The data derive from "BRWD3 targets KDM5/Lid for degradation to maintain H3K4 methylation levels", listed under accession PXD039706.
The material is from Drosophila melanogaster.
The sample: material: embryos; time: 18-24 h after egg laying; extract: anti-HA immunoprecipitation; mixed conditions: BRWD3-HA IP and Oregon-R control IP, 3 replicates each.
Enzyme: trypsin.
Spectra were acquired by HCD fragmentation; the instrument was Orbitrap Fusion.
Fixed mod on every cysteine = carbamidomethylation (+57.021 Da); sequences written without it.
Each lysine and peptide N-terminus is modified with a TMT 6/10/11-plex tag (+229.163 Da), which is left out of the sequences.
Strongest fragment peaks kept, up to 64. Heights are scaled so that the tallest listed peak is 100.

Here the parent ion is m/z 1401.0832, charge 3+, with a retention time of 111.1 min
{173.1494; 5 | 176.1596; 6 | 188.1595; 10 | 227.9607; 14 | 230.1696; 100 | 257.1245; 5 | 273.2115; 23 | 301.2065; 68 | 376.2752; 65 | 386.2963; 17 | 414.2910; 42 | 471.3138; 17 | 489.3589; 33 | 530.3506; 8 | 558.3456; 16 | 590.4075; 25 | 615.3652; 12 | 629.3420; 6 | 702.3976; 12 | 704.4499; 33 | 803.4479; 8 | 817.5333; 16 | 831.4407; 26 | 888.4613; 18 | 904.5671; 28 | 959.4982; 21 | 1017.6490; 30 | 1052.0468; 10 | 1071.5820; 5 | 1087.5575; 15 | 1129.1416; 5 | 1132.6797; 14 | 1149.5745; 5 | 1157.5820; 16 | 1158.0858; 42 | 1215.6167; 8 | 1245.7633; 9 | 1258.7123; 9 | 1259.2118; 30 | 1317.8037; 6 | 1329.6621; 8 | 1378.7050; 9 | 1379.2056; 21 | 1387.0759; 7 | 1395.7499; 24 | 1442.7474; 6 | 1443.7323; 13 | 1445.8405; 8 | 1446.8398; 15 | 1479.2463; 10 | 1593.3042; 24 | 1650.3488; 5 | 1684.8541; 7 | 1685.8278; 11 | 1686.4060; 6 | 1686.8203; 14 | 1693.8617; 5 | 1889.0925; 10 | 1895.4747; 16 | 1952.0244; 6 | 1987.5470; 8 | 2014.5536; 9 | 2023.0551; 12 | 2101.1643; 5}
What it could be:
- AIGSGSEGAQQNLQDLFRPDLTLDEAIDISLNTLK, secure, 99%
Formula: C177[13C]8H304N46[15N]2O62
Precursor mass error: -1.0 ppm
Bond coverage: 25 of 34
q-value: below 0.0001
Protein match: Proteasome subunit alpha type-5 (Prosalpha5, Q95083)
Protein's organism: Drosophila melanogaster
Precursor neutral mass: 4200.228 Da
Order not fixed by the main ion series: Q14-D15, L16-D20, L21-D24, E25-A26
Fragment annotation: 376.2752 y1 | 489.3589 y2 | 590.4075 y3 | 704.4499 y4 | 817.5333 y5 | 904.5671 y6 | 1017.6490 y7 | 1132.6797 y8 | 1245.7633 y9 | 1445.8405 y11 | 1258.7123 y20^2 | 301.2065 b1 | 414.2910 b2 | 471.3138 b3 | 558.3456 b4 | 615.3652 b5 | 702.3976 b6 | 831.4407 b7 | 888.4613 b8 | 959.4982 b9 | 1087.5575 b10 | 1215.6167 b11 | 1329.6621 b12 | 1442.7474 b13 | 1685.8278 b15 | 1157.5820 b20^2 | 1378.7050 b24^2 | 273.2115 a1 | 386.2963 a2 | 530.3506 a4 | 803.4479 a7 | 257.1245 internal QQ | 230.1696 whole tag | 1158.0858 b20^2+i | 1379.2056 b24^2+i | 1686.8203 b15+i